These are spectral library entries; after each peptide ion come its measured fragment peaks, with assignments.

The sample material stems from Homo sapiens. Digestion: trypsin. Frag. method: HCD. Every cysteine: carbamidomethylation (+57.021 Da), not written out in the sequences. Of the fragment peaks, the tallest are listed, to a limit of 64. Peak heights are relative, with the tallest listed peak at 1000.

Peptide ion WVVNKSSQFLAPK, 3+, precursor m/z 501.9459
(115.054, 40)
(120.080, 134) = imm(F)
(127.086, 35)
(129.102, 502) = y1-H2O
(130.064, 171)
(130.086, 90) = y1-NH3
(132.080, 321)
(132.089, 15)
(142.065, 31)
(144.080, 45)
(147.112, 148) = y1
(159.091, 555) = imm(W)
(160.075, 18)
(169.096, 57)
(170.059, 1000)
(171.148, 129)
(175.118, 36)
(180.113, 16)
(184.111, 94)
(186.127, 209)
(187.086, 136)
(196.111, 77)
(197.091, 20)
(198.124, 38)
(199.143, 61)
(208.107, 16)
(209.091, 92)
(209.127, 33)
(213.137, 158)
(214.117, 59)
(225.133, 16)
(226.118, 176)
(226.153, 226) = y2-H2O
(227.138, 18) = y2-NH3
(241.107, 15)
(241.132, 635)
(243.144, 135)
(244.164, 738) = y2
(258.159, 578) = a2
(269.127, 131)
(286.154, 102) = b2
(299.059, 35)
(313.184, 18) = VVN internal
(315.201, 208) = y3
(330.175, 16) = NKS internal
(340.201, 30)
(363.164, 17) = SQF internal
(428.282, 78) = y4
(450.196, 15) = SSQF internal
(545.268, 17)
(563.279, 15)
(575.351, 56) = y5
(598.295, 18)
(634.320, 21)
(686.381, 20) = y6-NH3
(703.409, 32) = y6
(762.409, 46)
(790.442, 118) = y7
(859.464, 18) = y8-H2O
(860.453, 17) = y8-NH3
(876.448, 34)
(877.471, 305) = y8
(958.484, 16)
(1005.569, 59) = y9
Confidence in the match: 0.99

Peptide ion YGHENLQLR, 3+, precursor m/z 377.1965
(110.072, 370) = imm(H)
(112.087, 39) = imm(R-NH3)
(116.071, 34)
(119.050, 170)
(120.081, 49)
(129.103, 226)
(130.087, 107)
(136.066, 48)
(136.076, 1000) = imm(Y)
(147.044, 85)
(147.113, 159)
(158.092, 178) = y1-NH3
(167.093, 111) = GH-CO internal
(171.113, 38)
(175.119, 632) = y1
(178.061, 94)
(195.088, 313) = GH internal
(197.128, 49)
(203.122, 30)
(251.150, 53)
(267.108, 42) = HE internal
(271.174, 35) = y2-NH3
(284.010, 117)
(288.203, 605) = y2
(294.676, 83)
(298.922, 29)
(303.214, 209)
(312.642, 37)
(321.189, 94)
(324.130, 85) = GHE internal
(333.683, 36)
(334.184, 36)
(335.152, 169)
(343.667, 50)
(358.151, 56) = b3
(381.151, 55) = HEN internal
(381.224, 33)
(398.251, 38) = y3-H2O
(399.235, 478) = y3-NH3
(416.262, 467) = y3
(438.172, 34) = GHEN internal
(442.172, 34)
(466.239, 78)
(470.171, 32)
(475.248, 30) = y8-NH3++
(475.749, 43)
(483.760, 42) = y8++
(485.284, 127)
(486.271, 37)
(487.195, 142) = b4
(529.348, 84) = y4
(556.213, 34)
(584.216, 175) = b5-NH3
(584.352, 38)
(588.346, 196)
(601.234, 228) = b5
(624.348, 135)
(641.373, 194)
(642.365, 176)
(643.387, 98) = y5
(710.197, 31)
(714.320, 43) = b6
(755.404, 93) = y6-NH3
(772.430, 215) = y6
Confidence in the match: 0.99

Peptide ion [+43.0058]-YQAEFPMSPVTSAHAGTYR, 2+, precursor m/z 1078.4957
(120.080, 27) = imm(F)
(129.102, 28)
(136.076, 103) = imm(Y)
(153.102, 35)
(175.119, 36) = y1
(179.081, 149) = a1
(181.097, 37)
(200.103, 64) = QA internal
(201.087, 57) = AE internal
(207.076, 171) = b1
(224.103, 41)
(229.100, 47) = PM internal
(266.149, 27)
(292.129, 304)
(307.140, 36) = a2
(311.135, 56) = QAE-H2O internal
(312.119, 61)
(316.132, 125) = PMS internal
(318.108, 40) = b2-NH3
(329.145, 231) = QAE internal
(335.135, 789) = b2
(348.155, 33) = AEF internal
(363.166, 93)
(389.145, 59) = b3-NH3
(406.172, 735) = b3
(412.219, 59)
(443.260, 56)
(482.236, 48) = y9++
(492.209, 158)
(496.251, 121) = y4
(518.190, 36) = b4-NH3
(522.306, 38)
(535.215, 251) = b4
(540.313, 330)
(567.288, 95) = y5
(580.296, 106) = y11++
(614.810, 28) = y12-H2O++
(615.309, 33) = y12-H2O++ isotope
(623.812, 98) = y12++
(704.347, 126) = y6
(737.860, 68) = y14++
(775.389, 57) = y7
(862.416, 116) = y8
(908.433, 34)
(963.463, 151) = y9
(1062.536, 54) = y10
(1131.623, 41)
(1141.597, 28)
(1142.582, 31)
(1159.584, 423) = y11
(1246.615, 186) = y12
(1377.661, 79) = y13
(1378.658, 85) = y13 isotope
(1414.699, 30)
(1430.706, 49)
(1456.715, 33)
(1457.686, 74) = y14-NH3
(1474.709, 1000) = y14
(1578.773, 28)
(1604.784, 30)
(1616.696, 30)
(1621.777, 204) = y15
(1750.820, 52) = y16
(1822.892, 27)
Confidence in the match: 0.99

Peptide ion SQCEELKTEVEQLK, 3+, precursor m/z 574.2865
(101.071, 77) = imm(Q)
(102.055, 40) = imm(E)
(105.066, 667)
(110.072, 86)
(129.067, 60)
(129.102, 576) = y1-H2O
(130.086, 119) = y1-NH3
(133.043, 87) = imm(C(cam))
(137.103, 35)
(137.117, 75)
(147.113, 195) = y1
(155.127, 68)
(164.035, 35)
(169.134, 199)
(173.129, 90)
(181.061, 276)
(188.104, 39) = a2
(198.087, 39) = b2-H2O
(199.071, 152) = b2-NH3
(203.102, 32)
(216.098, 510) = b2
(217.137, 127)
(242.186, 55) = y2-H2O
(251.151, 57)
(259.093, 34) = EE internal
(260.197, 112) = y2
(262.086, 74) = CE-CO internal
(272.070, 30) = CE-H2O internal
(290.081, 120) = CE internal
(351.250, 66)
(370.243, 33) = y3-H2O
(371.230, 31) = y3-NH3
(376.129, 74) = b3
(382.191, 37)
(388.256, 81) = y3
(401.112, 31) = CEE-H2O internal
(419.123, 217) = CEE internal
(487.780, 67) = y8++
(517.296, 167) = y4
(532.207, 39) = CEEL internal
(539.266, 50)
(544.327, 38) = y9++
(553.267, 100)
(556.937, 36)
(568.943, 35)
(599.836, 76) = y10-H2O++
(608.841, 35) = y10++
(609.340, 70)
(616.365, 200) = y5
(664.356, 37) = y11-H2O++
(664.854, 38) = y11-NH3++
(673.365, 170) = y11++
(744.369, 69) = y12-H2O++
(744.867, 77) = y12-NH3++
(745.400, 187) = y6
(753.380, 1000) = y12++
(761.345, 32)
(808.898, 217) = y13-NH3++
(828.446, 39) = y7-H2O
(833.431, 68)
(846.460, 388) = y7
(899.951, 32)
(974.550, 149) = y8
(1087.634, 39) = y9
Confidence in the match: 0.99

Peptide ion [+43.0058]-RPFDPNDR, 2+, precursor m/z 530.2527
(129.102, 44)
(140.082, 19)
(147.076, 23)
(155.119, 19)
(157.109, 52) = y1-H2O
(158.093, 43) = y1-NH3
(175.119, 347) = y1
(183.088, 42)
(183.113, 29)
(183.149, 56)
(186.087, 36)
(200.114, 157) = b1
(200.139, 155)
(209.093, 22)
(211.144, 25)
(212.103, 36) = PN internal
(217.134, 39)
(228.134, 32)
(229.093, 33)
(263.114, 24)
(273.120, 18) = y2-NH3
(290.146, 24) = y2
(327.130, 32) = DPN internal
(332.194, 19)
(360.155, 71) = PFD internal
(387.162, 30) = y3-NH3
(415.707, 28)
(416.298, 38)
(430.698, 39) = y7++
(444.237, 18) = b3
(444.273, 30)
(462.268, 42)
(467.189, 27)
(470.250, 37)
(479.226, 23)
(484.214, 80) = y4-NH3
(487.278, 46)
(499.228, 86)
(501.195, 29)
(501.210, 29)
(501.241, 1000) = y4
(504.242, 32)
(508.749, 250)
(516.256, 315)
(521.269, 37)
(521.739, 260) = precursor-NH3++
(542.236, 240) = b4-NH3
(559.262, 283) = b4
(602.368, 19)
(616.268, 44) = y5
(619.268, 36)
(620.272, 44)
(631.350, 30)
(632.376, 21)
(716.404, 42)
(763.337, 37) = y6
(829.499, 18)
(830.411, 39)
(834.444, 18)
(842.378, 48) = y7-H2O
(860.390, 124) = y7
(868.358, 45) = b7-NH3
(885.394, 22)
(886.386, 21)
Confidence in the match: 0.99